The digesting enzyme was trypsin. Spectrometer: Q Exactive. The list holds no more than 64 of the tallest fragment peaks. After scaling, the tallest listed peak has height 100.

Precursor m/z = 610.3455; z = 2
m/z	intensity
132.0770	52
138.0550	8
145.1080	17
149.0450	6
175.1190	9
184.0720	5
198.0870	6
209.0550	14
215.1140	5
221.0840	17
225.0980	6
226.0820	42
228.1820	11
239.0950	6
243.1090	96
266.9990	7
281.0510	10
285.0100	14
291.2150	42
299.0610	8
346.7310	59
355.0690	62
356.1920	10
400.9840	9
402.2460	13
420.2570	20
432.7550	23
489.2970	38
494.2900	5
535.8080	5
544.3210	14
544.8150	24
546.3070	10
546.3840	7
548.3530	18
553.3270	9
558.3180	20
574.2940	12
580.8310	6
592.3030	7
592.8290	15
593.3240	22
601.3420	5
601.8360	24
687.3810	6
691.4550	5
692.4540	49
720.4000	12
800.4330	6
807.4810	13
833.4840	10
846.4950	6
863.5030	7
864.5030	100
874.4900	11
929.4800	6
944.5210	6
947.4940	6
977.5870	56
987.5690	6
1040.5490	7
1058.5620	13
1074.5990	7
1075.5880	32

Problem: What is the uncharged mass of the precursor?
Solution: A neutral mass of 1218.676 Da follows from (m/z − 1.00728) × 2.

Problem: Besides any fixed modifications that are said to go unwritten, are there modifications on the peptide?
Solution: Yes, list an iTRAQ 4-plex tag on K6 and an iTRAQ 4-plex tag on K8.

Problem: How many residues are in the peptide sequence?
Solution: The peptide has 8 residues.

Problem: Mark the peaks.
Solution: cleaved tag at 145.1080 | a2 at 215.1140 | b2-H2O at 225.0980 | b2-NH3 at 226.0820 | b2 at 243.1090 | y1 at 291.2150 | b3 at 356.1920 | y2-H2O at 402.2460 | y2 at 420.2570 | y5^2 at 432.7550 | y6^2 at 489.2970 | y7-H2O^2 at 544.3210 | y7-NH3^2 at 544.8150 | y7^2 at 553.3270 | GDK(+144.10)E internal at 574.2940 | parent-H2O^2 at 601.3420 | parent-NH3^2 at 601.8360 | y3 at 692.4540 | b6 at 800.4330 | y4 at 807.4810 | y5-H2O at 846.4950 | y5 at 864.5030 | b7 at 929.4800 | y6 at 977.5870

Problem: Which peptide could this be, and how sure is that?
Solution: NQIGDK(+144.10)EK(+144.10)
Confidence: near certain

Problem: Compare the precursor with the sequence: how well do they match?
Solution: theoretical_mz=610.3479; error=-3.9 ppm.

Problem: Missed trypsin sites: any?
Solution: n = 1; after K6.